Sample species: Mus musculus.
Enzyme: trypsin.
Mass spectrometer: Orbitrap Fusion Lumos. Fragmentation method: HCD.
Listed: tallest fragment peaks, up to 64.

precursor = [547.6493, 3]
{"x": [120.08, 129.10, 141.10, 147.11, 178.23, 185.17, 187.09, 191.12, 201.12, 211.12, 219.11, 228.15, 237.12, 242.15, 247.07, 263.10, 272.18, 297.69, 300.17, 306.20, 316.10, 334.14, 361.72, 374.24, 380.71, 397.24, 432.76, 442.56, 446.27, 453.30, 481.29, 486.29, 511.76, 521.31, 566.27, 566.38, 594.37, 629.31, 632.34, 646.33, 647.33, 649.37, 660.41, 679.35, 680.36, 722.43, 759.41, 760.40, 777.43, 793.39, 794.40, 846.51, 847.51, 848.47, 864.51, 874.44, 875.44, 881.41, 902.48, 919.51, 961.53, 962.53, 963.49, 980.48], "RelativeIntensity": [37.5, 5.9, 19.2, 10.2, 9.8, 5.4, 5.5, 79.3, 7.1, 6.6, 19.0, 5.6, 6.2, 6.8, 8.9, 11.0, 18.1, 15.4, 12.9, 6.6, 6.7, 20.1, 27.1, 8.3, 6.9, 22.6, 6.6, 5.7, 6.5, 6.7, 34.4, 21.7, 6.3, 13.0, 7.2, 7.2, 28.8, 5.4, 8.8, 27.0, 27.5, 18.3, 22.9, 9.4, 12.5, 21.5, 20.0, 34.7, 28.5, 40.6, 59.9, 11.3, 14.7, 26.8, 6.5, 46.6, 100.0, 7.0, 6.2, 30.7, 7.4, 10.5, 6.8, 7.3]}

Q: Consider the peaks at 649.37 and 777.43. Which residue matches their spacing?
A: gap=128.06; residue=glutamine (Q); residue mass=128.06

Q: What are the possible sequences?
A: ARPGVLQAAQQFNIK
Chance of being right: 99%

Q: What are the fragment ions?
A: [(147.11, "y1"), (374.24, "y3"), (521.31, "y4"), (649.37, "y5"), (777.43, "y6"), (848.47, "y7"), (919.51, "y8"), (228.15, "b2"), (481.29, "b5"), (594.37, "b6"), (297.69, "b6++"), (722.43, "b7"), (361.72, "b7++"), (397.24, "b8++"), (864.51, "b9"), (432.76, "b9++"), (129.10, "y1-H2O"), (632.34, "y5-NH3"), (760.40, "y6-NH3"), (902.48, "y8-NH3"), (211.12, "b2-NH3"), (846.51, "b9-H2O"), (453.30, "a5"), (566.38, "a6"), (120.08, "immonium F")]
Probable co-eluting peptide: AFDIC[Carbamidomethyl]PLEK (2+), giving b2 219.11, b3 334.14, y4 486.29, y5 646.33, y6 759.41, y7 874.44